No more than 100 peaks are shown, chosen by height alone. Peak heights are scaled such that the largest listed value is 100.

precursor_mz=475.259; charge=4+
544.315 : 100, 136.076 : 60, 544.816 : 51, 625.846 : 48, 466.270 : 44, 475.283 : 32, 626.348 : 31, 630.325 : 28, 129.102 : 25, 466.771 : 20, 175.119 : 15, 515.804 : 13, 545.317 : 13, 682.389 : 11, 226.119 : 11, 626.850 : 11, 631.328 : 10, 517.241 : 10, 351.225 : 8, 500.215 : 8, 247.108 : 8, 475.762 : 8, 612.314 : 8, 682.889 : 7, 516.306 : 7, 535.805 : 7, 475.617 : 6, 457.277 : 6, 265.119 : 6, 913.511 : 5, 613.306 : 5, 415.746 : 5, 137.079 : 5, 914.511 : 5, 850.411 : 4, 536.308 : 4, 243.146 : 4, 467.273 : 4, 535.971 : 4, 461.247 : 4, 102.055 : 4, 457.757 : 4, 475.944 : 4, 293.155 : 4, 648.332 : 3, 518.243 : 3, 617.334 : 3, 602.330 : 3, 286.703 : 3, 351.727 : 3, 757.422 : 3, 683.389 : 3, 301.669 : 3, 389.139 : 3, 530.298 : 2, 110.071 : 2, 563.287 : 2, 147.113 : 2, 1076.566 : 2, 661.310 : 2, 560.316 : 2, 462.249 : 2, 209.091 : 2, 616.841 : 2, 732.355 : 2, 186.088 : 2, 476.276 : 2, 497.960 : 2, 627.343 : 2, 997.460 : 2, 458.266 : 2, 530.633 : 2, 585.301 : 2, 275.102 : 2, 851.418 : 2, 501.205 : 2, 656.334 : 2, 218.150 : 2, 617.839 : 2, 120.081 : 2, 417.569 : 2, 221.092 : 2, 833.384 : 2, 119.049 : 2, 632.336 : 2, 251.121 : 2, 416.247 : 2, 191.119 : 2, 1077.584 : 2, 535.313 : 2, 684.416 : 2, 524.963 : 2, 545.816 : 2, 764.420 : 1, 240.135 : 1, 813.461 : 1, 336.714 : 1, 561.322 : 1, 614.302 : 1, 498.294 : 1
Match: EYNKIYGVTEERLKR
Confidence in the match: 99%
Also possible: nothing close
PTMs: none
Monoisotopic mass: 1897.0058 Da
Intensity explained: 74%
Cleavages seen: 11 of 14
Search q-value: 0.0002
Species: Akkermansia muciniphila
Precursor neutral mass: 1897.007 Da
Residues the ladder does not order: E1-Y2, R12-K14
Peak assignments:
a1	102.055
Y immonium	136.076
Y immonium 13C	137.079
y1	175.119
internal-YG	221.092
internal-NK	243.146
a2	265.119
b2-H2O	275.102
y4++	286.703
y5++	351.225
y5++ 13C	351.727
y6++	415.746
y6++ 13C	416.247
y10+++	417.569
y7-NH3++	457.757
y7++	466.270
y7++ 13C	466.771
y7++ 13C2	467.273
y12+++	497.960
y12+++ 13C	498.294
y8++	515.804
y8++ 13C	516.306
b4-H2O	517.241
b4-H2O 13C	518.243
y9-H2O++	535.313
y9-NH3++	535.805
y13+++	535.971
y13+++ 13C	536.308
y9++	544.315
y9++ 13C	544.816
y9++ 13C2	545.317
y9++ 13C3	545.816
y10-H2O++	616.841
y10-NH3++	617.334
y10-NH3++ 13C	617.839
y10++	625.846
y10++ 13C	626.348
y10++ 13C2	626.850
b5-H2O	630.325
b5-H2O 13C	631.328
b5-H2O 13C2	632.336
b5	648.332
y11++	682.389
y11++ 13C	682.889
y11++ 13C2	683.389
y5-NH3	684.416
y6-NH3	813.461
b7-H2O	850.411
b7-H2O 13C	851.418

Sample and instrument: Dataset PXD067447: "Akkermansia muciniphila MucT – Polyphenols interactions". The sample was taken from Akkermansia muciniphila ATCC BAA-835. The proteins had been digested by trypsin. Fragmentation: HCD; instrument: Orbitrap Exploris 480.